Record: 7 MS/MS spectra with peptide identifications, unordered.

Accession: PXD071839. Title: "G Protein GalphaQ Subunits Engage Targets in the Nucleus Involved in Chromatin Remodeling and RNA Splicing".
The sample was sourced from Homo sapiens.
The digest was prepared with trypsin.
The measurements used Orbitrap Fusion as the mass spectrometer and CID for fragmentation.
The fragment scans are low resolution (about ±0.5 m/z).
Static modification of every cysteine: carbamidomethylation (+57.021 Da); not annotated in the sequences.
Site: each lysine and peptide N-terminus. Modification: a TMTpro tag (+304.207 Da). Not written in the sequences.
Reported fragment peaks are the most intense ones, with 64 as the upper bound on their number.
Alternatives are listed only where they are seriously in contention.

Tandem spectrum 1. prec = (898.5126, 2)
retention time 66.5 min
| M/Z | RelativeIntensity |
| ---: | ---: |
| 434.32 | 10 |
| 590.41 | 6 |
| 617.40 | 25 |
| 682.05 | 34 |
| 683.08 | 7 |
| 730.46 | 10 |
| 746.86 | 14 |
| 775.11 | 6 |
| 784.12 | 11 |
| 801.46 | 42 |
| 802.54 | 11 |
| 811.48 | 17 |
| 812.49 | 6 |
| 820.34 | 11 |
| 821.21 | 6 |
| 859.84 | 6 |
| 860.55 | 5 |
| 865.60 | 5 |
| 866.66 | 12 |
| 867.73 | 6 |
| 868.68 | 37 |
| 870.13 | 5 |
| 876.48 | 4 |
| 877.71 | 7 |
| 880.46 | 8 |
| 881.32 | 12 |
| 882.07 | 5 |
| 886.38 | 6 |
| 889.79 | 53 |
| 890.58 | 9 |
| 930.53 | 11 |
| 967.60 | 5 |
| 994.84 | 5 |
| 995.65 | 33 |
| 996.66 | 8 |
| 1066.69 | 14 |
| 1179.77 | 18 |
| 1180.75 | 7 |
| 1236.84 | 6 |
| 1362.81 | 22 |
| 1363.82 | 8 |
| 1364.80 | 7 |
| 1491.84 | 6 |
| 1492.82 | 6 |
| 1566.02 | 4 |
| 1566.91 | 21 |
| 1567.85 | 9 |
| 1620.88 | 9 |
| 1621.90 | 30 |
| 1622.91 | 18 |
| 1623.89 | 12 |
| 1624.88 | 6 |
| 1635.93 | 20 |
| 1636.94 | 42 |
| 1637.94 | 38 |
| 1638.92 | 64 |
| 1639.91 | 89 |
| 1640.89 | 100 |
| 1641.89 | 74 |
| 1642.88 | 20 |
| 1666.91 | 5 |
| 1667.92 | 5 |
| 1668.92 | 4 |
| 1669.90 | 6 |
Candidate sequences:
* EKEALGQQER [99%]
Precursor error: +1.2 ppm | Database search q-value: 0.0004 | Precursor neutral mass: 1795.011 Da | Residues whose order the peaks leave open: none
Fragment matches: {"617.40": "y5", "730.46": "y6", "801.46": "y7", "930.53": "y8", "1362.81": "y9", "682.05": "y9++", "434.32": "b1", "866.66": "b2", "995.65": "b3", "1066.69": "b4", "1179.77": "b5", "590.41": "b5++", "1236.84": "b6", "1364.80": "b7", "1492.82": "b8", "1621.90": "b9", "811.48": "b9++", "967.60": "a3", "889.79": "prec-H2O++", "802.54": "y7 isotope", "867.73": "b2 isotope", "996.66": "b3 isotope", "1180.75": "b5 isotope", "1363.82": "y9 isotope", "1622.91": "b9 isotope"}

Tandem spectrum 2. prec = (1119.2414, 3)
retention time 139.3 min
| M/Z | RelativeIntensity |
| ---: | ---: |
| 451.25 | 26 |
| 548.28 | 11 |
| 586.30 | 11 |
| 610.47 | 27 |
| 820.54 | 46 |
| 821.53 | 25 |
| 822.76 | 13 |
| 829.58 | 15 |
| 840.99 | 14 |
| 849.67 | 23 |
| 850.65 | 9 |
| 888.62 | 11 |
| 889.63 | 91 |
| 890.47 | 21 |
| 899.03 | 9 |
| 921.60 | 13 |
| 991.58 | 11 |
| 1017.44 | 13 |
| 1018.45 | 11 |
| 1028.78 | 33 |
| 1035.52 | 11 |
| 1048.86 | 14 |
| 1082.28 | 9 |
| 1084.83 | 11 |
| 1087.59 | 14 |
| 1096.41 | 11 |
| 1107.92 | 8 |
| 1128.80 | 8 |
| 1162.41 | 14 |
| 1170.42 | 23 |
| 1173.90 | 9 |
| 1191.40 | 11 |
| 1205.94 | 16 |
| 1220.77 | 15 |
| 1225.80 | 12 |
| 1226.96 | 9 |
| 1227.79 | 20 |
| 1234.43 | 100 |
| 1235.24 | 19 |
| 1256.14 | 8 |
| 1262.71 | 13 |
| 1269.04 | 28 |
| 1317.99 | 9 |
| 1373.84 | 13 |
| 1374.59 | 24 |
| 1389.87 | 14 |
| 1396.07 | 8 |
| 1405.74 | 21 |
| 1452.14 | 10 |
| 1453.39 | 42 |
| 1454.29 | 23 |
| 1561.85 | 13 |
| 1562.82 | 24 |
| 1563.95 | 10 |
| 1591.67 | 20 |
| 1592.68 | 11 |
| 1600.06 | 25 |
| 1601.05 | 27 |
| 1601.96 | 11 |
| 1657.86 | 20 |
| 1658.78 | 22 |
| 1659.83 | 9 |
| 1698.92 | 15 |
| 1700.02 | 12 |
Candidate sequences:
* GFTPIPGTIEMLHPWNNEGAPPEDK [99%]
Precursor error: -5.4 ppm | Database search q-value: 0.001 | Precursor neutral mass: 3354.702 Da | Residues whose order the peaks leave open: G1-T3, P4-I5, P6-I9, E10-L12, P14-W15, N17-E18, G19-A20, P21-E23
Fragment matches: {"451.25": "y1", "889.63": "y5", "1017.44": "y7", "1374.59": "y10", "1657.86": "y12", "829.58": "y12++", "1084.83": "y16++", "1269.04": "y20++", "1373.84": "y22++", "610.47": "b3", "820.54": "b5", "1561.85": "b12", "1698.92": "b13", "991.58": "b15++", "1048.86": "b16++", "1170.42": "b18++", "1234.43": "b20++", "1396.07": "b23++", "1453.39": "b24++", "548.28": "y2-H2O", "821.53": "b5 isotope", "890.47": "y5 isotope", "1658.78": "y12 isotope", "1700.02": "b13 isotope"}

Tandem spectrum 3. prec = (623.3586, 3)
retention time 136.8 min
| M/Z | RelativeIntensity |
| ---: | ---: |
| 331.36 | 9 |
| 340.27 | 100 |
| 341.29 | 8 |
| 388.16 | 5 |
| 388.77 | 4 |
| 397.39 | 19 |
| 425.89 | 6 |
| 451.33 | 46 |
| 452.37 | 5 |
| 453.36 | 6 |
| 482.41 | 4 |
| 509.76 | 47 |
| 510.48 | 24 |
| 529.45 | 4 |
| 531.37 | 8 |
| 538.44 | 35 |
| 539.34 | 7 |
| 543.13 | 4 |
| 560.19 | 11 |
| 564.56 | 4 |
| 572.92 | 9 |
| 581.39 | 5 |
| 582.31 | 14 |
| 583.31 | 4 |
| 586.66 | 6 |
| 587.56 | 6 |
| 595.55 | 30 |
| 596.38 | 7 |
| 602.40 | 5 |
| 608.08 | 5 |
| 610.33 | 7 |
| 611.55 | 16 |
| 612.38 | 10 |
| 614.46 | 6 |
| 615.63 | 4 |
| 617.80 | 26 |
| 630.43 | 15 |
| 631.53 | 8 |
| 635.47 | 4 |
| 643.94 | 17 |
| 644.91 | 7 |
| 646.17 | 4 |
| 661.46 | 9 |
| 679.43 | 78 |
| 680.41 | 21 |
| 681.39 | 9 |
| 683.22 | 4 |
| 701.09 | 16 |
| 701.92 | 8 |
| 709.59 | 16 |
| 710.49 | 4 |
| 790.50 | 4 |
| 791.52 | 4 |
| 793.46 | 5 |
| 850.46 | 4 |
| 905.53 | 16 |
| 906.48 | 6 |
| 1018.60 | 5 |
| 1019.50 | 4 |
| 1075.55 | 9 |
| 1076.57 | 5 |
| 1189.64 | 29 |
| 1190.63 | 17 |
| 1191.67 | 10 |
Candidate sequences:
* LLVCDLGNPMK [99%]
Precursor error: -0.9 ppm | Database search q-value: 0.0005 | Precursor neutral mass: 1867.054 Da | Residues whose order the peaks leave open: L1-L2
Fragment matches: {"451.33": "y1", "582.31": "y2", "679.43": "y3", "340.27": "y3++", "793.46": "y4", "397.39": "y4++", "850.46": "y5", "425.89": "y5++", "482.41": "y6++", "531.37": "b2", "630.43": "b3", "790.50": "b4", "905.53": "b5", "453.36": "b5++", "1018.60": "b6", "509.76": "b6++", "1075.55": "b7", "538.44": "b7++", "1189.64": "b8", "595.55": "b8++", "643.94": "b9++", "709.59": "b10++", "602.40": "a3", "452.37": "y1 isotope", "583.31": "y2 isotope", "631.53": "b3 isotope", "680.41": "y3 isotope", "906.48": "b5 isotope", "1019.50": "b6 isotope", "1076.57": "b7 isotope", "1190.63": "b8 isotope"}

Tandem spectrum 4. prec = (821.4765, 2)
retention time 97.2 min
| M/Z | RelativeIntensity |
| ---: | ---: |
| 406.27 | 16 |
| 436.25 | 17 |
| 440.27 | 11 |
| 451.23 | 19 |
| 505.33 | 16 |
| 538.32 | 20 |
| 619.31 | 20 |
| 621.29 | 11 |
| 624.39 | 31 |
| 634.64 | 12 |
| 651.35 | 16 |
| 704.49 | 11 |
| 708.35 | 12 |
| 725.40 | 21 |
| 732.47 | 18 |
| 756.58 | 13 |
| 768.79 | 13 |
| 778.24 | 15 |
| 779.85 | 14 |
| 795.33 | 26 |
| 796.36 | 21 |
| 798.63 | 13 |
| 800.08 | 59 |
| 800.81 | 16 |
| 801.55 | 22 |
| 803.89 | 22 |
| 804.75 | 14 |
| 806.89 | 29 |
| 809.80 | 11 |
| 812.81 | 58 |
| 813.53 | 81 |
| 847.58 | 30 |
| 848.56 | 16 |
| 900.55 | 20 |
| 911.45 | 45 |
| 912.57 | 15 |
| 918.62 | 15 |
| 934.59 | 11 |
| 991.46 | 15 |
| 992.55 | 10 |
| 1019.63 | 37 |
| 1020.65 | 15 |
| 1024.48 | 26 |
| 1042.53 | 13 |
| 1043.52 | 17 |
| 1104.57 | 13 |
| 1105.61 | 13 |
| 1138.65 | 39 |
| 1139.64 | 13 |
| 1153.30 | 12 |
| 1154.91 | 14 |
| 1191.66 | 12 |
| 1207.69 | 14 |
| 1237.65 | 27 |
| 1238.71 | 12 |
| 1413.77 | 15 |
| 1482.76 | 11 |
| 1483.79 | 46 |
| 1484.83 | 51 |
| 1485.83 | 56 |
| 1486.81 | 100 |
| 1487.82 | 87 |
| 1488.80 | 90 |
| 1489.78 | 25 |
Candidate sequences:
* MANSSPVLSK [90%]
Precursor error: -2.0 ppm | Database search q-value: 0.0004 | Precursor neutral mass: 1640.938 Da | Residues whose order the peaks leave open: A2-N3, P6-V7
Fragment matches: {"451.23": "y1", "538.32": "y2", "651.35": "y3", "847.58": "y5", "934.59": "y6", "436.25": "b1", "621.29": "b3", "708.35": "b4", "795.33": "b5", "991.46": "b7", "1104.57": "b8", "1191.66": "b9", "732.47": "y4-H2O", "812.81": "prec-H2O++", "848.56": "y5 isotope", "992.55": "b7 isotope"}

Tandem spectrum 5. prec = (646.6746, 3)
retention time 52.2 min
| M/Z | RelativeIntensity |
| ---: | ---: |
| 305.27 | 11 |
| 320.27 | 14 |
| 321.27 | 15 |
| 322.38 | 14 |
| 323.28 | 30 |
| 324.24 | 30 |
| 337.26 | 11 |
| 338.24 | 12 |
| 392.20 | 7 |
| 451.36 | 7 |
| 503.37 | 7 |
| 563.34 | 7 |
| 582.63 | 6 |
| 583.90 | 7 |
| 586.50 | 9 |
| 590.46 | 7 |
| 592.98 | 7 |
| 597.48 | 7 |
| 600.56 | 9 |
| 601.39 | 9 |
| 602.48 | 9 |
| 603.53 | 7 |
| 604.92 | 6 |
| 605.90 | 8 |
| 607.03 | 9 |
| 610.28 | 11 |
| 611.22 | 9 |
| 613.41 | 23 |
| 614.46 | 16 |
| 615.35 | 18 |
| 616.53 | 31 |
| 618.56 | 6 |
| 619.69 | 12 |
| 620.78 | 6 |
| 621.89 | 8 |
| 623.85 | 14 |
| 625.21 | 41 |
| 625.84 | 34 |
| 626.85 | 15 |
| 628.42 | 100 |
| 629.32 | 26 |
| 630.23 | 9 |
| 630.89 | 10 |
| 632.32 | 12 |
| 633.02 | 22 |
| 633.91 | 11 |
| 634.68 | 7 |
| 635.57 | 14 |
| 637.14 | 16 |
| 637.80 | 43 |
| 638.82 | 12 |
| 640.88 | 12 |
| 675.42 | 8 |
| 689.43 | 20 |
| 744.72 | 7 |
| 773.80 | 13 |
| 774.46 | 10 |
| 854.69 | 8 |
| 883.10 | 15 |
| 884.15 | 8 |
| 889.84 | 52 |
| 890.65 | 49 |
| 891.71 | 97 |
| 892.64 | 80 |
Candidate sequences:
* SPAECREEHSK [85%]
Precursor error: +5.0 ppm | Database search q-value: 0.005 | Precursor neutral mass: 1937.002 Da | Residues whose order the peaks leave open: P2-E4, C5-R6, H9-S10
Fragment matches: {"451.36": "y1", "675.42": "y3", "338.24": "y3++", "625.21": "y7++", "773.80": "y10++", "392.20": "b1", "689.43": "b4", "503.37": "b6++", "632.32": "b8++", "640.88": "prec-H2O+++"}

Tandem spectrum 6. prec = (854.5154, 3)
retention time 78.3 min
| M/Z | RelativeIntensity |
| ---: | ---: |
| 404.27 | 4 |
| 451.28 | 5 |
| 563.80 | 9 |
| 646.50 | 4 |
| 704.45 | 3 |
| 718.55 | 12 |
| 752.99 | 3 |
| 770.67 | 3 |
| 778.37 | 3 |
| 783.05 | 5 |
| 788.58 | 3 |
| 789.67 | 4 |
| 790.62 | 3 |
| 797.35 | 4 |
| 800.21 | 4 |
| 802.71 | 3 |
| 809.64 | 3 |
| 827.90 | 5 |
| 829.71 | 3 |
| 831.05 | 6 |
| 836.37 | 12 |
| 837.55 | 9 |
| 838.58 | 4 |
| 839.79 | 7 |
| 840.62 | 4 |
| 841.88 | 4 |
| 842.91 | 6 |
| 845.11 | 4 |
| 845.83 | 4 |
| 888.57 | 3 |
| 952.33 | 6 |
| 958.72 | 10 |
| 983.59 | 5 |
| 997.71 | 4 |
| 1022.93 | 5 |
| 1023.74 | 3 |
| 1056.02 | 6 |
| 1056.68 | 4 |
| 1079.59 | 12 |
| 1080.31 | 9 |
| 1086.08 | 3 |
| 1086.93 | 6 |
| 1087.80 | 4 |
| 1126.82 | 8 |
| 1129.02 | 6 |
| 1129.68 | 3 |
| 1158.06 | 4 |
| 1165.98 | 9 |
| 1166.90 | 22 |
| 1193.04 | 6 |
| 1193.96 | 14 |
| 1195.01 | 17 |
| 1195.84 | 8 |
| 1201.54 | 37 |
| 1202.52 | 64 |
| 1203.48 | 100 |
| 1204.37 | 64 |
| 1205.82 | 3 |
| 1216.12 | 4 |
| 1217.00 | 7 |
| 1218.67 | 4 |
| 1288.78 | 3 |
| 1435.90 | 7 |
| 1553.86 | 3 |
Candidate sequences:
* VIENQKDENKK [90%]
Precursor error: -3.4 ppm | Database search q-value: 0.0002 | Precursor neutral mass: 2560.524 Da | Residues whose order the peaks leave open: I2-E3, N4-Q5, K6-D7, N9-K10
Fragment matches: {"451.28": "y1", "997.71": "y3", "1126.82": "y4", "563.80": "y4++", "958.72": "y8++", "1079.59": "y10++", "404.27": "b1", "646.50": "b3", "888.57": "b5", "1435.90": "b7", "718.55": "b7++", "783.05": "b8++", "1056.02": "b10++"}

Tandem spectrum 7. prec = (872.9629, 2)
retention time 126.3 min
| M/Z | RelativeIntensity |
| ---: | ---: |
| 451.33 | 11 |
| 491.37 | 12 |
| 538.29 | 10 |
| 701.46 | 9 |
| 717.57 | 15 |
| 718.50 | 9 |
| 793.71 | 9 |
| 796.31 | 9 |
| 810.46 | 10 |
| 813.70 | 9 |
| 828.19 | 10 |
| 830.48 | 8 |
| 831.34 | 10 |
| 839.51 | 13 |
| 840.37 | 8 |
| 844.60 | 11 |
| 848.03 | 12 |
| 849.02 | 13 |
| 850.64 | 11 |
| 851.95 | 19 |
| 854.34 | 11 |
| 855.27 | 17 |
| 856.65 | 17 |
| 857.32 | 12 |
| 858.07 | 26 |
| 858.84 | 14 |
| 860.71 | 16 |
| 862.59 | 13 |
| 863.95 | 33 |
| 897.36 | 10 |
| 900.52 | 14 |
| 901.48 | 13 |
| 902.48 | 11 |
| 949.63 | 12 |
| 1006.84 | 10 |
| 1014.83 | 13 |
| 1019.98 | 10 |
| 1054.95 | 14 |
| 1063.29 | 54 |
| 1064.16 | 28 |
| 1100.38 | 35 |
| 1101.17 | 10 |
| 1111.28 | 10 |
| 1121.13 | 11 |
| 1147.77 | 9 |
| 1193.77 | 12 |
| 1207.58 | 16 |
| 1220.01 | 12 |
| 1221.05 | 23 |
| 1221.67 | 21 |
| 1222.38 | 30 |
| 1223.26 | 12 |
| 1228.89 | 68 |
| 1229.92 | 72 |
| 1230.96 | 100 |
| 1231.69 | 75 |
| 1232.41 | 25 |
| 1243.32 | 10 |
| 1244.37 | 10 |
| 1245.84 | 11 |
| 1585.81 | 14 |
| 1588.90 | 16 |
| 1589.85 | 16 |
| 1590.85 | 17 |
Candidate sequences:
* MCSLTFYSK [90%]
Precursor error: -4.2 ppm | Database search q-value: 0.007 | Precursor neutral mass: 1743.911 Da | Residues whose order the peaks leave open: M1-L4
Fragment matches: {"451.33": "y1", "538.29": "y2", "701.46": "y3", "949.63": "y5", "796.31": "b4", "897.36": "b5", "1207.58": "b7", "830.48": "y4-H2O", "863.95": "prec-H2O++"}